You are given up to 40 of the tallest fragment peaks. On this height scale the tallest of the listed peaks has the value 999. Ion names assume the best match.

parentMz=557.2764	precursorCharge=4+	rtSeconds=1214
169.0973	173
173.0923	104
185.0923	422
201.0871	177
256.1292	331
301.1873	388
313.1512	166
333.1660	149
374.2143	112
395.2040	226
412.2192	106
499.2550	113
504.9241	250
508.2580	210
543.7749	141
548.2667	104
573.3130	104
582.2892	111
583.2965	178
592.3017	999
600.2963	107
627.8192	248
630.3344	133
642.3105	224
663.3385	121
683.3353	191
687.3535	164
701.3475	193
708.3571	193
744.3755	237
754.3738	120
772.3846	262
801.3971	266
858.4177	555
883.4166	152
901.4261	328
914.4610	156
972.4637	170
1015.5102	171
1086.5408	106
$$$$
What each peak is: y3 301.1873 | y6 642.3105 | y9 914.4610 | y10 1015.5102 | y10^2 508.2580 | y11 1086.5408 | y11^2 543.7749 | y12^2 592.3017 | y12^3 395.2040 | y13^2 627.8192 | y14^2 663.3385 | b5 499.2550 | b6 600.2963 | b7 701.3475 | b8 772.3846 | b9 901.4261 | b10 972.4637 | y4-H2O 412.2192 | y12-H2O^2 583.2965 | b6-H2O 582.2892 | b7-H2O 683.3353 | b8-H2O 754.3738 | b9-H2O 883.4166 | AP internal 169.0973 | TA internal 173.0923 | AE internal 201.0871
Likeliest peptide: (+26.02)-KGEGTTTAEAAPATGSKPDEPGK
ID confidence: 0.75
Also possible: another sequence or form (0.25)
Neutral mass: 2225.076 Da

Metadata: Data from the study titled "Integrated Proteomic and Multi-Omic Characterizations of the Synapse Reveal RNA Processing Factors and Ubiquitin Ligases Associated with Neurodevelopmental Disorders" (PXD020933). Species listed for the study: Homo sapiens and Mus musculus. Proteins were digested with trypsin. Measured on Q Exactive (HCD).